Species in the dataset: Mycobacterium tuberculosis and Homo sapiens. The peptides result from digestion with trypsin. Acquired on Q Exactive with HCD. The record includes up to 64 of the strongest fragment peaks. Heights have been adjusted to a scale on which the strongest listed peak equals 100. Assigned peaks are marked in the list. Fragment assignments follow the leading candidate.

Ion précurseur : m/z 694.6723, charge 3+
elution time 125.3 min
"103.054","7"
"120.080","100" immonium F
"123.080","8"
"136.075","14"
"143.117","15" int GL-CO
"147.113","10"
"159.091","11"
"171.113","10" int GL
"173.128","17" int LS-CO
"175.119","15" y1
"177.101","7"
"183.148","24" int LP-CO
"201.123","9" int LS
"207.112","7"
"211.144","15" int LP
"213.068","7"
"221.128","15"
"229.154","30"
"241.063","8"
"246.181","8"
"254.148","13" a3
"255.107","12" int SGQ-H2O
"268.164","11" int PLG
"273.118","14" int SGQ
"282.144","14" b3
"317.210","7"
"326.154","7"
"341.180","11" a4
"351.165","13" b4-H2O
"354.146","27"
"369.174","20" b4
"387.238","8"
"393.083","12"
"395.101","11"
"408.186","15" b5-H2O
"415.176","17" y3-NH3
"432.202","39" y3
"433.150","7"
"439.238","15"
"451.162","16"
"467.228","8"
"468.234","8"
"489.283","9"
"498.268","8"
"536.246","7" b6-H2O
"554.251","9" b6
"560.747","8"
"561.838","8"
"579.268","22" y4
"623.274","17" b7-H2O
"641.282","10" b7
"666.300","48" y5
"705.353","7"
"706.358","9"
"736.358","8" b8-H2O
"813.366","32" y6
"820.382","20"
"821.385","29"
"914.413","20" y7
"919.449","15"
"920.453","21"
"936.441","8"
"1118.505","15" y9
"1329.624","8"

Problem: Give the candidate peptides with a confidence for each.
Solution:
1. [Gln->pyro-Glu]-QGLSGQSLPLGFTFSFPC[Carbamidomethyl]R (near certain)

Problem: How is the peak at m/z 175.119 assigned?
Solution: The signal at m/z 175.119 corresponds to y1, namely the last residue (R), charge 1+.

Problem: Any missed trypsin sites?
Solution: No, none.